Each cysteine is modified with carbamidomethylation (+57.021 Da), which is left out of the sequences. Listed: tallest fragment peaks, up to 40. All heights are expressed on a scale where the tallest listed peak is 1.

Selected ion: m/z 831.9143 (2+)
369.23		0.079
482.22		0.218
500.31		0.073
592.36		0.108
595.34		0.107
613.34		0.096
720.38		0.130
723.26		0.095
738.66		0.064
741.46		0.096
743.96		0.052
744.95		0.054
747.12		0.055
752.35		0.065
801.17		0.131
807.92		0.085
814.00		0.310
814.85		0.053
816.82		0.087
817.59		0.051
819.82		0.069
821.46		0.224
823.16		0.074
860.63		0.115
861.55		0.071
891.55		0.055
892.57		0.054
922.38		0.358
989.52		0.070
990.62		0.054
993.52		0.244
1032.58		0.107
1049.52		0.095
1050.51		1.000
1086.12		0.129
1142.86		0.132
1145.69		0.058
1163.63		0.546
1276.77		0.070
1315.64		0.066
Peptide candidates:
- GEISIIGATTQDEYR(+10.01), probability 0.99
Molecular formula: C64[13C]6H113N15[15N]4O27; Bonds covered: 9 of 14; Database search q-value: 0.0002; Protein: ATP-dependent Clp protease ATP-binding subunit ClpL (clpL, Q99R88); Position in protein: 228-242; Taxon: Staphylococcus aureus; Neutral mass: 1661.814 Da
Peaks accounted for:
y4	592.36
y5	720.38
y6	821.46
y7	922.38
y8	993.52
y9	1050.51
y10	1163.63
y11	1276.77
b5	500.31
b6	613.34
b8	741.46
b13	1315.64
y9-18	1032.58
y10-18	1145.69
b4-18	369.23
b5-18	482.22
b6-18	595.34
precursor-18(2+)	823.16

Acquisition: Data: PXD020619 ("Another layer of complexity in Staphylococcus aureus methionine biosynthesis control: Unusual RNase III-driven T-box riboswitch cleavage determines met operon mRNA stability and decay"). The specimen is from Staphylococcus aureus subsp. aureus str. Newman. The protease here was trypsin. Note that fragmentation was by CID. Expect fragment mass errors of up to 0.5 m/z.